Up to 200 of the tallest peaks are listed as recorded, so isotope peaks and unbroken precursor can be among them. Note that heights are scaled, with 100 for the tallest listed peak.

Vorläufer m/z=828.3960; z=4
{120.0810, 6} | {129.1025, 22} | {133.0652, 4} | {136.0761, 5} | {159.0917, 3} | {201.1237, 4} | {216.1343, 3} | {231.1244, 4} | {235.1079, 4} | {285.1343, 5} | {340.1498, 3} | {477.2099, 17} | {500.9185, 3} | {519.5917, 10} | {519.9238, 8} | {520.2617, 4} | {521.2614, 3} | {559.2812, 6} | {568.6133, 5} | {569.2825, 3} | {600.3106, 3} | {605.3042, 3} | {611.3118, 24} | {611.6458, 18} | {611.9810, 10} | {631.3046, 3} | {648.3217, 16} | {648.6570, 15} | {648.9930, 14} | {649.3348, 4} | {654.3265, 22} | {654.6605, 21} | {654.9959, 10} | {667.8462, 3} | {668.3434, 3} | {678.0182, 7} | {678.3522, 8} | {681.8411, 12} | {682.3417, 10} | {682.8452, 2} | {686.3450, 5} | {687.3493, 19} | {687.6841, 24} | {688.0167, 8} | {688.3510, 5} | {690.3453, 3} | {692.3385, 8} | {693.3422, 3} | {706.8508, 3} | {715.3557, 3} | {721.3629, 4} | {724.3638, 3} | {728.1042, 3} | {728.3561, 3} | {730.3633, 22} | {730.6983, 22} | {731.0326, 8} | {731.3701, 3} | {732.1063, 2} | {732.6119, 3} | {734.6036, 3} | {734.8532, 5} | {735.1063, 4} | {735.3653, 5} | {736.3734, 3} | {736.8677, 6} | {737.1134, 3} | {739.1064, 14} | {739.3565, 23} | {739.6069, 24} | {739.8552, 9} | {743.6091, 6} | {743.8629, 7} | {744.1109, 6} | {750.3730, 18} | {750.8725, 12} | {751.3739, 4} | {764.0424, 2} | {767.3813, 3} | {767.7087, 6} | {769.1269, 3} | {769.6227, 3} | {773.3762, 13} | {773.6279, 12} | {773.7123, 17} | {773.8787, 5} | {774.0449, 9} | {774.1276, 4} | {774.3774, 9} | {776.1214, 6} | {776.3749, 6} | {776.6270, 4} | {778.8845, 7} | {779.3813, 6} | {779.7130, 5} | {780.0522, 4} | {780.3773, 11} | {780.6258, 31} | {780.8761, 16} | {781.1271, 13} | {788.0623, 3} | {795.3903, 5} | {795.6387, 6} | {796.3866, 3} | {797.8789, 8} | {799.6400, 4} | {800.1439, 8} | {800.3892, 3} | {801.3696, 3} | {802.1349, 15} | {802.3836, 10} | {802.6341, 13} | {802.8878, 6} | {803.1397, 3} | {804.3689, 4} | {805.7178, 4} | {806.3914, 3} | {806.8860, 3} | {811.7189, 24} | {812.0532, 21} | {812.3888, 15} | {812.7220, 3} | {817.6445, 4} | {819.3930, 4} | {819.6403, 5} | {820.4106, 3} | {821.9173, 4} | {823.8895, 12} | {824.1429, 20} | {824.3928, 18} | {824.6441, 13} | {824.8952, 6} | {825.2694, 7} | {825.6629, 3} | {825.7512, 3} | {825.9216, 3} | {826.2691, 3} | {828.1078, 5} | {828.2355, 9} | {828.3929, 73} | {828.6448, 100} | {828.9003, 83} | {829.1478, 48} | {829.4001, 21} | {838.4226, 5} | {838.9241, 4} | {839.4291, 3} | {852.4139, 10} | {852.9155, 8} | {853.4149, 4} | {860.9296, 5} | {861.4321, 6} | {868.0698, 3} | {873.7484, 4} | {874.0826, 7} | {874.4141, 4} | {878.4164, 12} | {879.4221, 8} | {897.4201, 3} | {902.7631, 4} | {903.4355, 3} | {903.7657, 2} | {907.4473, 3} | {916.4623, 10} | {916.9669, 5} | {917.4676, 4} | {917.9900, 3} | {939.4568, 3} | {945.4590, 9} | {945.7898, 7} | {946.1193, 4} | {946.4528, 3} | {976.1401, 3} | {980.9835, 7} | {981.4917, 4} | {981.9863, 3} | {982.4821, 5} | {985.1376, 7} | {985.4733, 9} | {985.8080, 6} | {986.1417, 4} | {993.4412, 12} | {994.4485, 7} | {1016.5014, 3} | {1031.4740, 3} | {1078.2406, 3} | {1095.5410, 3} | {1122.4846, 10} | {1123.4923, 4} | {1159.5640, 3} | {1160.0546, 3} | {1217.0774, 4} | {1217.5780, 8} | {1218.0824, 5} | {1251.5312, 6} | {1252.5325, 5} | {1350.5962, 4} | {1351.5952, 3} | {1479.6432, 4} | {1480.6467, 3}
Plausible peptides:
* DSNSRRATTPLYHGFKEVEEN[Deamidated]WSKHFSS - 99%
Mods: deamidation on N21; Explained intensity: 62%; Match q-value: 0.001; Order not shown by the fragments: S2-L11, F26-S28
Labelled peaks:
y3 340.1498
y4 477.2099
y5 605.3042
y6 692.3385
y7 878.4164
y8 993.4412
y9 1122.4846
y10 1251.5312
y11 1350.5962
y12 1479.6432
y13²⁺ 804.3689
y27⁴⁺ 799.6400
b11²⁺ 600.3106
b12²⁺ 681.8411
b13²⁺ 750.3730
b14²⁺ 778.8845
b14³⁺ 519.5917
b15²⁺ 852.4139
b15³⁺ 568.6133
b16²⁺ 916.4623
b16³⁺ 611.3118
b17²⁺ 980.9835
b17³⁺ 654.3265
b18³⁺ 687.3493
b19³⁺ 730.3633
b20²⁺ 1159.5640
b20³⁺ 773.3762
b21²⁺ 1217.0774
b21³⁺ 811.7189
b22³⁺ 873.7484
b23³⁺ 902.7631
b24³⁺ 945.4590
y15-H2O²⁺ 897.4201
precursor-H2O⁴⁺ 823.8895
precursor-NH3⁴⁺ 824.1429
precursor⁴⁺ 828.3929
int(SK) 216.1343
int(FS) 235.1079
int(HF) 285.1343
int(PLYHGF) 715.3557
Imm-F 120.0810
Imm-Y 136.0761
Imm-W 159.0917
b14³⁺ M+1 519.9238
b14³⁺ M+2 520.2617
b16³⁺ M+1 611.6458
b16³⁺ M+2 611.9810
b17³⁺ M+1 654.6605
b17³⁺ M+2 654.9959
b12²⁺ M+1 682.3417
b12²⁺ M+2 682.8452
b18³⁺ M+1 687.6841
b18³⁺ M+2 688.0167
b18³⁺ M+3 688.3510
y6 M+1 693.3422
b19³⁺ M+1 730.6983
b19³⁺ M+2 731.0326
b19³⁺ M+3 731.3701
b13²⁺ M+1 750.8725
b13²⁺ M+2 751.3739
b20³⁺ M+1 773.7123
b20³⁺ M+2 774.0449
b20³⁺ M+3 774.3774
b14²⁺ M+1 779.3813
b21³⁺ M+1 812.0532
b21³⁺ M+2 812.3888
b21³⁺ M+3 812.7220
precursor-NH3⁴⁺ M+1 824.3928
precursor-NH3⁴⁺ M+2 824.6441
precursor-NH3⁴⁺ M+3 824.8952
precursor⁴⁺ M+1 828.6448
precursor⁴⁺ M+2 828.9003
precursor⁴⁺ M+3 829.1478
b15²⁺ M+1 852.9155
b15²⁺ M+2 853.4149
b22³⁺ M+1 874.0826
b22³⁺ M+2 874.4141
y7 M+1 879.4221
b16²⁺ M+1 916.9669
b16²⁺ M+2 917.4676
b24³⁺ M+1 945.7898
b24³⁺ M+2 946.1193
b24³⁺ M+3 946.4528
b17²⁺ M+1 981.4917
b17²⁺ M+2 981.9863
b17²⁺ M+3 982.4821
y8 M+1 994.4485
y9 M+1 1123.4923
b21²⁺ M+1 1217.5780
b21²⁺ M+2 1218.0824
y10 M+1 1252.5325
y11 M+1 1351.5952
y12 M+1 1480.6467

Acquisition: Protein cleavage by Asp-N. MS instrument: Orbitrap Exploris 480 | fragmentation: HCD.